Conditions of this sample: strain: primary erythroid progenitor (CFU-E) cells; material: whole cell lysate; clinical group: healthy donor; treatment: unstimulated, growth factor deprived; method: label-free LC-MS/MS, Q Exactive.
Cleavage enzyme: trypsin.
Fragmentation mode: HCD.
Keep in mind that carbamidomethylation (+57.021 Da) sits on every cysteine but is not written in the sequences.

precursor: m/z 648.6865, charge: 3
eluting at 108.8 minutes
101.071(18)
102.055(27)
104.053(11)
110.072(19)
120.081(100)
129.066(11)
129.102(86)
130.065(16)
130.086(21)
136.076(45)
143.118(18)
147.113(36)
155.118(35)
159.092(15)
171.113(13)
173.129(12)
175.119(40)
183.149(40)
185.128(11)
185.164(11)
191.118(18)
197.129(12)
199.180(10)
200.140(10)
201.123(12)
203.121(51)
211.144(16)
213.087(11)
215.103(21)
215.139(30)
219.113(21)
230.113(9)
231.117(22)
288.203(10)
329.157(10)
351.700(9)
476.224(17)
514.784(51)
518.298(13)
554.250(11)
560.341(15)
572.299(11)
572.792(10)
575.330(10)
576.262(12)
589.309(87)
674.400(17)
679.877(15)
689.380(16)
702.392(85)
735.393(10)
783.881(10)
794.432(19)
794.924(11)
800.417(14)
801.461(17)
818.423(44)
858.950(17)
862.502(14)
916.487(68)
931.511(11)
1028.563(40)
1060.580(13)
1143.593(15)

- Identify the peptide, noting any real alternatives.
  #1 RGDFLIVDPIEEGEKVK, high

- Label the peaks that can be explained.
  - 102.055: imm E
- 120.081: imm F
- 129.102: y1-18
- 130.086: y1-17
- 147.113: y1
- 183.149: internal PI-28
- 211.144: internal PI
- 213.087: internal DP
- 215.103: internal VD
- 329.157: b3
- 351.700: b6(2+)
- 476.224: b4
- 514.784: y9(2+)
- 560.341: y5
- 572.299: y10(2+)
- 589.309: b5
- 674.400: a6
- 689.380: y6
- 702.392: b6
- 800.417: y7-18
- 801.461: b7
- 818.423: y7
- 916.487: b8
- 931.511: y8
- 1028.563: y9
- 1143.593: y10

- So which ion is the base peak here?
  The peak at m/z 120.081 is assigned to imm F, which represents the immonium ion of phenylalanine.

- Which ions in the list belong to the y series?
  y1, y5, y6, y7, y8, y9 and y10.